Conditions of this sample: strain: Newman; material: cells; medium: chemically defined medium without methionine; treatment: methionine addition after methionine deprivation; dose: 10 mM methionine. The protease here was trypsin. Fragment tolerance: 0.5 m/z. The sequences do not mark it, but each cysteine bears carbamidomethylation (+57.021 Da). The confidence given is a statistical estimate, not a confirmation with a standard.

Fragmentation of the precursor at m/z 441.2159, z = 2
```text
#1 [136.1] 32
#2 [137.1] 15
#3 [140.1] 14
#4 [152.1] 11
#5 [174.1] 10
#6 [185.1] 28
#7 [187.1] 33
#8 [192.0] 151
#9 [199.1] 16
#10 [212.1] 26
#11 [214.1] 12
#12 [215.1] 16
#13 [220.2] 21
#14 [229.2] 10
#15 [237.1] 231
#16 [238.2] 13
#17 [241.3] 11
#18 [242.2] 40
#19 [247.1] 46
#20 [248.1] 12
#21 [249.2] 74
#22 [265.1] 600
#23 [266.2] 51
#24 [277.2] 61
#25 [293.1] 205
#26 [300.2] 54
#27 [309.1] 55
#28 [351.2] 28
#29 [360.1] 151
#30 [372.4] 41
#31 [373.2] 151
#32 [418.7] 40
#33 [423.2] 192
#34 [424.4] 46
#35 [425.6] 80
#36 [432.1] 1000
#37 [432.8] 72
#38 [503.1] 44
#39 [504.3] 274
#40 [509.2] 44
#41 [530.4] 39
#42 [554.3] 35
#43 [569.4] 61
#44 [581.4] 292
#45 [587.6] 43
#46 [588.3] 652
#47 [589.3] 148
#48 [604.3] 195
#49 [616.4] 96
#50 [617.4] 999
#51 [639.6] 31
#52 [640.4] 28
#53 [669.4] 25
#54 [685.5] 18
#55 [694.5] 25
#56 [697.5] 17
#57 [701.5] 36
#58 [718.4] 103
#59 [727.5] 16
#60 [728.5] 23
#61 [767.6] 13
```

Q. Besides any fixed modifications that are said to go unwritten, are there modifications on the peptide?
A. Yes, it is modified: a heavy SILAC label on R7.

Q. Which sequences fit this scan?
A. YTLMMGR[Label:13C(6)15N(4)]
How sure: secure

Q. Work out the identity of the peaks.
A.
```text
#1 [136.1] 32 n/a
#2 [137.1] 15 n/a
#3 [140.1] 14 n/a
#4 [152.1] 11 n/a
#5 [174.1] 10 n/a
#6 [185.1] 28 y_1
#7 [187.1] 33 n/a
#8 [192.0] 151 n/a
#9 [199.1] 16 n/a
#10 [212.1] 26 n/a
#11 [214.1] 12 n/a
#12 [215.1] 16 n/a
#13 [220.2] 21 n/a
#14 [229.2] 10 n/a
#15 [237.1] 231 a_2
#16 [238.2] 13 n/a
#17 [241.3] 11 n/a
#18 [242.2] 40 y_2
#19 [247.1] 46 b_2-H2O
#20 [248.1] 12 n/a
#21 [249.2] 74 n/a
#22 [265.1] 600 b_2
#23 [266.2] 51 n/a
#24 [277.2] 61 n/a
#25 [293.1] 205 n/a
#26 [300.2] 54 n/a
#27 [309.1] 55 n/a
#28 [351.2] 28 n/a
#29 [360.1] 151 b_3-H2O or y_6^2+
#30 [372.4] 41 n/a
#31 [373.2] 151 y_3
#32 [418.7] 40 n/a
#33 [423.2] 192 n/a
#34 [424.4] 46 n/a
#35 [425.6] 80 n/a
#36 [432.1] 1000 prec-H2O^2+
#37 [432.8] 72 n/a
#38 [503.1] 44 n/a
#39 [504.3] 274 y_4
#40 [509.2] 44 b_4
#41 [530.4] 39 n/a
#42 [554.3] 35 n/a
#43 [569.4] 61 n/a
#44 [581.4] 292 n/a
#45 [587.6] 43 n/a
#46 [588.3] 652 n/a
#47 [589.3] 148 n/a
#48 [604.3] 195 n/a
#49 [616.4] 96 n/a
#50 [617.4] 999 y_5
#51 [639.6] 31 n/a
#52 [640.4] 28 n/a
#53 [669.4] 25 n/a
#54 [685.5] 18 n/a
#55 [694.5] 25 n/a
#56 [697.5] 17 n/a
#57 [701.5] 36 n/a
#58 [718.4] 103 y_6
#59 [727.5] 16 n/a
#60 [728.5] 23 n/a
#61 [767.6] 13 n/a
```

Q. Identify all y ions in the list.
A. y1, y2, y3, y4, y5 and y6.

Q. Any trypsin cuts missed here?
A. None present.

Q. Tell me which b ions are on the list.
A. b2 and b4.